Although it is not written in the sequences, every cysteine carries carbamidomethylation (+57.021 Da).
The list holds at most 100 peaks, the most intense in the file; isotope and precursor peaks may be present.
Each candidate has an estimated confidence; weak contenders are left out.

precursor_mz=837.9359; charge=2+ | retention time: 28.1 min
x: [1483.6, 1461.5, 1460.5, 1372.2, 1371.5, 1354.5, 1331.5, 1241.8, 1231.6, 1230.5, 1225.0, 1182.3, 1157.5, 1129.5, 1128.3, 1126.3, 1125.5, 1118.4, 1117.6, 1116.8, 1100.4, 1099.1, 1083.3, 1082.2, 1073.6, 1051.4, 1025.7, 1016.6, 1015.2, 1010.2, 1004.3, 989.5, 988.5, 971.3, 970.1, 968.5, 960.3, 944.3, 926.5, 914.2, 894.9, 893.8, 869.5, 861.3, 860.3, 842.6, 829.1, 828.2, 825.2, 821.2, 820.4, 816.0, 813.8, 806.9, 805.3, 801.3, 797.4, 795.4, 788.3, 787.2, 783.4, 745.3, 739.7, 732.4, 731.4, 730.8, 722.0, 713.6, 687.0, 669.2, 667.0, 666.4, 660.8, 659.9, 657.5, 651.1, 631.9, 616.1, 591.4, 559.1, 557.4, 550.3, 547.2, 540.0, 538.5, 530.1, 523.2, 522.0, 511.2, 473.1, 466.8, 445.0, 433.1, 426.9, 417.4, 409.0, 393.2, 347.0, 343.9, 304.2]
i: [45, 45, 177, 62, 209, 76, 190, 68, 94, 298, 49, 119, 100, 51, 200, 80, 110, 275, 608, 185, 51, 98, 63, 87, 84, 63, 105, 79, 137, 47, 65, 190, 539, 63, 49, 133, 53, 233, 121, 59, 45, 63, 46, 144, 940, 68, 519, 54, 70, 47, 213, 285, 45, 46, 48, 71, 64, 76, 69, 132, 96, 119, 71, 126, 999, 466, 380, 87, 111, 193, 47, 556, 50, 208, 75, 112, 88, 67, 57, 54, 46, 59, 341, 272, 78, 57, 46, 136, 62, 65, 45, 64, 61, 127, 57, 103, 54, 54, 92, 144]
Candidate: TIETLEKEAINEER
ID confidence: 99%
Elemental formula: C70H119N19O28
Theoretical neutral mass: 1673.8472 Da
Mass error: +6.0 ppm
Cleavages seen: 11 of 13
Organism: Trichococcus patagoniensis
Measured neutral mass: 1673.857 Da
Residues the ladder does not order: T1-I2, E13-R14
Labelled peaks:
  304.2 y2
  343.9 b3
  433.1 y3
  445.0 b4
  540.0 b5-H2O
  547.2 y4
  559.1 y9++
  666.4 y11++
  669.2 b6-H2O
  687.0 b6
  722.0 y12-H2O++
  730.8 y12++
  731.4 y6
  732.4 y6 isotope
  787.2 y13++ or a7
  797.4 b7-H2O
  829.1 p-H2O++
  860.3 y7
  861.3 y7 isotope
  944.3 b8
  971.3 y8-NH3
  988.5 y8
  989.5 y8 isotope
  1015.2 b9
  1117.6 y9
  1118.4 y9 isotope
  1230.5 y10
  1231.6 y10 isotope
  1331.5 y11
  1354.5 b12-NH3
  1371.5 b12
  1460.5 y12
  1461.5 y12 isotope
  1483.6 b13-NH3

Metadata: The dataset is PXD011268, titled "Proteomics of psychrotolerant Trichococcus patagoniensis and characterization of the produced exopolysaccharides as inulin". Sample organism: Trichococcus patagoniensis. Recorded for this sample: strain: DSM 18806T; material: cells; treatment: growth at 0 °C; extract: French press lysate, in-gel tryptic digest; fraction: gel slice b. Proteins were subjected to digestion with trypsin. Instrument and fragmentation method: LTQ Orbitrap, CID. Fragment masses are of low resolution, good to about 0.5 m/z.